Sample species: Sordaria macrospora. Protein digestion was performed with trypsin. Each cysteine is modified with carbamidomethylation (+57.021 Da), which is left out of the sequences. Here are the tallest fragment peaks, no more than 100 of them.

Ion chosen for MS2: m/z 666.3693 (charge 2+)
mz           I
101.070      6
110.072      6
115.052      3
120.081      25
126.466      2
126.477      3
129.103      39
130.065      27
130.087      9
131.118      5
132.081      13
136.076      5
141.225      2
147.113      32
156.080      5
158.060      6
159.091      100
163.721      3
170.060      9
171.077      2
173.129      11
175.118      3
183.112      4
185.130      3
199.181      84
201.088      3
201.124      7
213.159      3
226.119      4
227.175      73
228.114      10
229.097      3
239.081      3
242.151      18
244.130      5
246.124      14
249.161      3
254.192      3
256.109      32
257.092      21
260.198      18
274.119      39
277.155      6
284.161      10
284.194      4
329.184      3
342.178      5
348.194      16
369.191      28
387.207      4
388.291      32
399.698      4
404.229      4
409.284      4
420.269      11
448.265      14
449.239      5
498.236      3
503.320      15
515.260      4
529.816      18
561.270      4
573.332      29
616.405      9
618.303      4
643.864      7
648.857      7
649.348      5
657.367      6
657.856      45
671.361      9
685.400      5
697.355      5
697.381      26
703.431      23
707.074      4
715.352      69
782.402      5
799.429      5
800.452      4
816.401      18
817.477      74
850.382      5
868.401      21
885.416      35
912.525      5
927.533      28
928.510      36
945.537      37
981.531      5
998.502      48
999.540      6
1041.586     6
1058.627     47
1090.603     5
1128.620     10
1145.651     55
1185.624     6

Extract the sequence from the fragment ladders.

Precursor: m/z 666.3693; charge: 2+; neutral mass: 1330.724 Da.

From the C-terminus, the y series, with water plus one proton (19.018) as its origin:
y1 147.113: +128.095 = K
y2 260.198: +113.085 = L/I
y3 388.291: +128.093 = K
y4 503.320: +115.029 = D
y5 616.405: +113.085 = L/I
y6 703.431: +87.026 = S
y7 817.477: +114.046 = N
y8 945.537: +128.060 = Q
y9 1058.627: +113.090 = L/I
y10 1145.651: +87.024 = S
Subtract the last y ion from the whole peptide (MH+): 186.08 = W

The b series goes from the N-terminus, and its starting value is a proton (1.007):
b2 274.119: +273.112 = possibly C(+57.02) + L/I, or S + W (order not shown)
b3 387.207: +113.088 = L/I
b4 515.260: +128.053 = Q
b? 1185.624: +670.364 = a gap that this step does not resolve
Last b -> MH+ - H2O (whole peptide): 128.10 = K

Matched to WSLQNSLDKLK, 1330.725 Da calc. The masses do not tell L from I, so that choice is not read from the ladders.

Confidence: 0.99
Fragment assignments:
| m/z | ion |
|---|---|
| 101.070 | imm(Q) |
| 129.103 | y1-H2O |
| 130.087 | y1-NH3 |
| 147.113 | y1 |
| 159.091 | imm(W) |
| 173.129 | int(SL-CO) |
| 183.112 | int(SL-H2O) |
| 201.124 | int(SL) |
| 242.151 | int(LQ) |
| 244.130 | int(DK) |
| 246.124 | a2 |
| 256.109 | b2-H2O |
| 260.198 | y2 |
| 274.119 | b2 |
| 329.184 | int(SLQ) |
| 369.191 | b3-H2O |
| 387.207 | b3 |
| 388.291 | y3 |
| 498.236 | b4-NH3 |
| 503.320 | y4 |
| 515.260 | b4 |
| 529.816 | y9++ |
| 573.332 | y10++ |
| 616.405 | y5 |
| 657.367 | prec-H2O++ |
| 657.856 | prec-NH3++ |
| 703.431 | y6 |
| 800.452 | y7-NH3 |
| 817.477 | y7 |
| 927.533 | y8-H2O |
| 928.510 | y8-NH3 |
| 945.537 | y8 |
| 1041.586 | y9-NH3 |
| 1058.627 | y9 |
| 1128.620 | y10-NH3 |
| 1145.651 | y10 |
| 1185.624 | b10 |